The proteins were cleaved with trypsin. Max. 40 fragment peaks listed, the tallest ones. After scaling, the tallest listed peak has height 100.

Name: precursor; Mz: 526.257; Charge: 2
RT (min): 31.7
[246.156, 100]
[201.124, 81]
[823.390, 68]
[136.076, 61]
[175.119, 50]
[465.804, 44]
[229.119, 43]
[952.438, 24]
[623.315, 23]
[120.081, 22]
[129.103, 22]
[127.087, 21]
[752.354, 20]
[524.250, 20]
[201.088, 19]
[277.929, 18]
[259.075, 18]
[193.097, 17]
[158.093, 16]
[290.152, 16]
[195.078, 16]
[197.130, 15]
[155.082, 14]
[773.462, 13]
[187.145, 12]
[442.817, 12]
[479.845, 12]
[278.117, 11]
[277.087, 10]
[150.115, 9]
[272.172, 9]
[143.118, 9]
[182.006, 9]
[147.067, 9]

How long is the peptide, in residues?
9 residues in total.

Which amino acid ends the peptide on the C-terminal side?
Arginine, written R.

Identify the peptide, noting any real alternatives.
VEAEVYDAR - almost certain

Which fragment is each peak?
[(175.119, "y1"), (246.156, "y2"), (524.250, "y4"), (623.315, "y5"), (752.354, "y6"), (823.390, "y7"), (952.438, "y8"), (229.119, "b2"), (158.093, "y1-NH3"), (201.124, "a2"), (201.088, "int(EA)"), (136.076, "imm(Y)")]